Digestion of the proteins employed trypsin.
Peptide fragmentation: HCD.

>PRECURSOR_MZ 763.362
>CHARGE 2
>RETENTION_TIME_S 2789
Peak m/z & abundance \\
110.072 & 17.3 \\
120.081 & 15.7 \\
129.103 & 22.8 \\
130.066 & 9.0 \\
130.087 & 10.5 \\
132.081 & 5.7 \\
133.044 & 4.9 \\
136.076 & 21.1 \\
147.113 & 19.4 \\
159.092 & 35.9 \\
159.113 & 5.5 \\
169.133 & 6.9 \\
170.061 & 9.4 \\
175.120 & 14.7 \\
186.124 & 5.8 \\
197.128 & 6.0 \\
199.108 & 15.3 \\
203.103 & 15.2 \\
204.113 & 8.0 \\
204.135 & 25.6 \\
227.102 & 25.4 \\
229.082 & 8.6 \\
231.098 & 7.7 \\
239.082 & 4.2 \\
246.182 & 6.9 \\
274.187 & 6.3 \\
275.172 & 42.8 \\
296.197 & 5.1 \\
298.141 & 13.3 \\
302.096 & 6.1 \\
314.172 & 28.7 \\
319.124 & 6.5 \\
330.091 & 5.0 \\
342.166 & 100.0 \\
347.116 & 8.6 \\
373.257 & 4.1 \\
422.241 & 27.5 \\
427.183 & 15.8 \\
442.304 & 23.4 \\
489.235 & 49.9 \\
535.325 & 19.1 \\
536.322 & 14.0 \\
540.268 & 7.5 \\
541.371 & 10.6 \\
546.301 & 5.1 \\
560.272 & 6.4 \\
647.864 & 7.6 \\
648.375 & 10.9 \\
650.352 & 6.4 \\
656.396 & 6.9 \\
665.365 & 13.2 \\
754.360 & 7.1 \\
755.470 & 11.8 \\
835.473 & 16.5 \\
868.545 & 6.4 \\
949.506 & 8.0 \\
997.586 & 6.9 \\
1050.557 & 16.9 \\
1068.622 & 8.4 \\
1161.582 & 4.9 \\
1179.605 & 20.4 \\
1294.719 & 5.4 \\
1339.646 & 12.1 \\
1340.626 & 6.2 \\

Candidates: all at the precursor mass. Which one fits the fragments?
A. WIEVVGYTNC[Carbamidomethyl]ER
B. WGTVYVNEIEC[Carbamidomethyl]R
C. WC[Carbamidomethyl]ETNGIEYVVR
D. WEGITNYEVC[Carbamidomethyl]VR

C (WC[Carbamidomethyl]ETNGIEYVVR).

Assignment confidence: 99%
Fragment ions:
159.092 immonium W
136.076 immonium Y
1179.605 y10
1050.557 y9
835.473 y7
175.120 y1
536.322 y4
665.365 y5
1339.646 y11
347.116 b2
949.506 y8
754.360 prec-18(2+)
319.124 a2
274.187 y2
1161.582 y10-18
133.044 immonium C(cam)
373.257 y3